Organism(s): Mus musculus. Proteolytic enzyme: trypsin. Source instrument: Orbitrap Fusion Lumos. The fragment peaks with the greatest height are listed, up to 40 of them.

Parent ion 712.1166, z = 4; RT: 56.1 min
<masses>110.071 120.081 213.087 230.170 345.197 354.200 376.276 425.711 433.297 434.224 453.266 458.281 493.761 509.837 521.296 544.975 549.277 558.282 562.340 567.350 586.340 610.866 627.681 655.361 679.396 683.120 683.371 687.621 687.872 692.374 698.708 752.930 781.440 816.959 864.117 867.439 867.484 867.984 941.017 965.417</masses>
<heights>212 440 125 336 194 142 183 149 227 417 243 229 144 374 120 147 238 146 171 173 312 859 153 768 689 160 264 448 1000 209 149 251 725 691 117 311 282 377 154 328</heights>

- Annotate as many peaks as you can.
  [(376.276, "y(1)"), (433.297, "y(2)"), (562.340, "y(3)"), (509.837, "y(5)^2"), (567.350, "y(6)^2"), (610.866, "y(7)^2"), (679.396, "y(8)^2"), (453.266, "y(8)^3"), (752.930, "y(9)^2"), (781.440, "y(10)^2"), (521.296, "y(10)^3"), (816.959, "y(11)^2"), (544.975, "y(11)^3"), (867.484, "y(12)^2"), (941.017, "y(13)^2"), (627.681, "y(13)^3"), (345.197, "b(1)"), (458.281, "b(2)"), (586.340, "b(3)"), (965.417, "b(6)"), (655.361, "b(4)-H3PO4"), (867.439, "b(6)-H3PO4"), (687.621, "precursor-H3PO4^4"), (213.087, "int PD"), (110.071, "imm(H)"), (120.081, "imm(F)"), (230.170, "intact tag"), (687.872, "precursor-H3PO4^4+i"), (867.984, "y(12)^2+i")]

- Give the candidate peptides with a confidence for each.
  1. (tmt)-DLQS(ph)PDFTAGFHSDK(tmt)VEGK(tmt) | 0.99

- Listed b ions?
  b1, b2, b3 and b6.

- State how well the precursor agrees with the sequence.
  Using the theoretical m/z of 712.1149, one obtains an error of +2.4 ppm.

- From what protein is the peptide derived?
  Inhibitor of Bruton tyrosine kinase (Ibtk, Q6ZPR6), residues 1043 to 1061.